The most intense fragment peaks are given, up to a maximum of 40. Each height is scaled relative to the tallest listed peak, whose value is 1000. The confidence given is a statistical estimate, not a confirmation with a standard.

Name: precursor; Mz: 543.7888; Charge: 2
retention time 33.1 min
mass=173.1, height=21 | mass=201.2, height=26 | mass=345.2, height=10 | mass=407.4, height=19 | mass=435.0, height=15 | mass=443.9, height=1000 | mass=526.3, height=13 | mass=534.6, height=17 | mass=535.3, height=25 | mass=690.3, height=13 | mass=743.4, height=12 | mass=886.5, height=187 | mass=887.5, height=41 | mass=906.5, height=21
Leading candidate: TVPVNTNRW
Reliability: likely
Annotated peaks: 173.1 a2+, 201.2 b2+, 443.9 y7++, 886.5 y7+, 887.5 y7+ isotope

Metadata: The specimen is from Homo sapiens. Conditions of this sample: method: Orbitrap Fusion Lumos, chymotrypsin digest, CID. Enzyme used for proteolysis: chymotrypsin. Fragmentation technique: CID. Fragments were measured at unit resolution, so match them within 0.5 m/z.